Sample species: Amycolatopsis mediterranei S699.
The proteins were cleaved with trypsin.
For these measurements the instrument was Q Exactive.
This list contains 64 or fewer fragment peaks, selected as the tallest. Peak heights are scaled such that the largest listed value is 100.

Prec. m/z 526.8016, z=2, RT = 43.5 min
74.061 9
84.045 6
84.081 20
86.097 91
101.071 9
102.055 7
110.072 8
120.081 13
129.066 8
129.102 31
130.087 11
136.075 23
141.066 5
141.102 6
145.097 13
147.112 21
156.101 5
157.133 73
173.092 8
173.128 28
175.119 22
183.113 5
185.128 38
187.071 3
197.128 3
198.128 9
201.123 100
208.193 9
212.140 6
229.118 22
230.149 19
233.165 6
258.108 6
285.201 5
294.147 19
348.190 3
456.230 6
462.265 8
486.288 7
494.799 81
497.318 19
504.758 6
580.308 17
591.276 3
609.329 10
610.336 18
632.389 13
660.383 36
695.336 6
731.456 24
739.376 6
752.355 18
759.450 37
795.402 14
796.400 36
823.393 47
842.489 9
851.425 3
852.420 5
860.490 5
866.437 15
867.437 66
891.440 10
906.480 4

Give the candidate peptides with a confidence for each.
RLLNYVM(+15.99)K
Confidence: 99%

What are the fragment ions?
84.081 (imm K-NH3), 86.097 (imm L/I), 129.102 (y1-H2O+), 130.087 (y1-NH3+), 136.075 (imm Y), 147.112 (y1+), 230.149 (y2-CH4SO+), 294.147 (y2+), 494.799 (p-CH4SO++), 497.318 (b4+), 632.389 (a5+), 660.383 (b5+), 731.456 (a6+), 759.450 (b6+), 842.489 (b7-CH4SO+), 906.480 (b7+)

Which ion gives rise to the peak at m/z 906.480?
m/z 906.480 is due to b7+, that is, the first 7 residues (RLLNYVM), charge 1+.